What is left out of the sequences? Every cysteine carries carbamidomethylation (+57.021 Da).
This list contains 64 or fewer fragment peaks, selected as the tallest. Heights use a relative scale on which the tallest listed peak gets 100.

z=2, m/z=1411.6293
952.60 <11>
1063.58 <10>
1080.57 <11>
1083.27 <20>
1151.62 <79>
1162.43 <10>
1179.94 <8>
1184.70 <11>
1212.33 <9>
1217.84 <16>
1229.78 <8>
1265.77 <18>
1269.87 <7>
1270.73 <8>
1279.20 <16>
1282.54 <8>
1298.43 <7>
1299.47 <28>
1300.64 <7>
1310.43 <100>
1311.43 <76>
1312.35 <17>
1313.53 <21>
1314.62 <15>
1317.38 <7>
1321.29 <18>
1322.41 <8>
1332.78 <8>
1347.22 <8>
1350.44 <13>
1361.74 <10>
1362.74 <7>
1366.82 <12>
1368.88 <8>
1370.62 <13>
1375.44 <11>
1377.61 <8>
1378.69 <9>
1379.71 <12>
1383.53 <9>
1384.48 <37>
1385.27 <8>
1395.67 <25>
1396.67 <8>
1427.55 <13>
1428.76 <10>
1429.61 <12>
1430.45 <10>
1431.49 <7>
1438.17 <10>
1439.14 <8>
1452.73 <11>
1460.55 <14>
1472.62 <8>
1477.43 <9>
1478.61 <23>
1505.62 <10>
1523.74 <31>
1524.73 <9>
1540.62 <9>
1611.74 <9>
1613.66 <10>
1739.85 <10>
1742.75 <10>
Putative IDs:
1. TGPTSPIANIQSDIGASENSDGDMVVSC 90%
Modified residues: only the fixed ones; Mass error: +2.1 ppm; Observed mass: 2821.244 Da; Order not fixed by the main ion series: T1-I10, S12-D13, N19-C28
Peak labels: y10 1083.27 | y11 1212.33 | y12 1299.47 | y13 1370.62 | y14 1427.55 | y15 1540.62 | y17 1742.75 | b10 952.60 | b11 1080.57 | b14 1395.67 | b15 1452.73 | b16 1523.74 | b18 1739.85 | b11-NH3 1063.58 | b14-H2O 1377.61 | b14-NH3 1378.69 | y12 M+1 1300.64 | b14 M+1 1396.67 | b16 M+1 1524.73

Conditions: Biological source: Homo sapiens. Sample conditions: method: Orbitrap Fusion Lumos, chymotrypsin digest, CID. Proteins were subjected to digestion with chymotrypsin. The peptide ions were fragmented by CID. Fragment m/z values are accurate only to about 0.5.